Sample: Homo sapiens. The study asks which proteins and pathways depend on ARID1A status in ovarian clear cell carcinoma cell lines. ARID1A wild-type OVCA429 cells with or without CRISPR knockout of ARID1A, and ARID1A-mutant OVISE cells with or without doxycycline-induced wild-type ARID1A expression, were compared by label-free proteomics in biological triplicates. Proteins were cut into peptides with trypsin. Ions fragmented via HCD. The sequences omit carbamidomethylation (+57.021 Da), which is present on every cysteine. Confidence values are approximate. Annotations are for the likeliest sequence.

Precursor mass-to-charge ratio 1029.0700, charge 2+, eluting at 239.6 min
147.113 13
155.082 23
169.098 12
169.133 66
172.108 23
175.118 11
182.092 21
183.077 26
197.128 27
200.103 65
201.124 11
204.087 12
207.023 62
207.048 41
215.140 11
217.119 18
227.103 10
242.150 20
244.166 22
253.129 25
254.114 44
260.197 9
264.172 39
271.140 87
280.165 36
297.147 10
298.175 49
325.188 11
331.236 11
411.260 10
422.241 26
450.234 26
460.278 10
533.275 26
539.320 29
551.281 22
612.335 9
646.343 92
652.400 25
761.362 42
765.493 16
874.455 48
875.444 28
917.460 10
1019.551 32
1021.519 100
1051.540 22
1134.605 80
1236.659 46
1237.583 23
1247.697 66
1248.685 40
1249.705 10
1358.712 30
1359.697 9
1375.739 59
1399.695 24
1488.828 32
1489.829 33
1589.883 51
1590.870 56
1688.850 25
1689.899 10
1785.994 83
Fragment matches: y1 at 147.113 | internal AP at 169.098 | internal PV-CO at 169.133 | a2 at 172.108 | b2-H2O at 182.092 | b2-NH3 at 183.077 | internal PV at 197.128 | b2 at 200.103 | internal VT at 201.124 | internal TL at 215.140 | internal LQ at 242.150 | b3-H2O at 253.129 | b3-NH3 at 254.114 | y2 at 260.197 | b3 at 271.140 | internal PVT-H2O at 280.165 | internal PVT at 298.175 | y3 at 331.236 | internal PVTL at 411.260 | b5-NH3 at 450.234 | y4 at 460.278 | internal PVTLQ at 539.320 | b6-NH3 at 551.281 | y6 at 646.343 | internal PVTLQL at 652.400 | y7 at 761.362 | y8 at 874.455 | parent-H2O 2+ at 1019.551 | y9 at 1021.519 | y10 at 1134.605 | y11 at 1247.697 | y12-NH3 at 1358.712 | y12 at 1375.739 | y13 at 1488.828 | y13 iso1 at 1489.829 | y14 at 1589.883 | y16 at 1785.994
Peptide call: QAAPVTLQLLFLDGEEALK at M+1
Match confidence: fairly confident, 90%
Modifications: none
Backbone bonds with an ion: 15 of 18
Measured neutral mass: 2056.125 Da (M+1 peak)
Residues whose order the peaks leave open: Q1-A2, P4-V5, G14-E15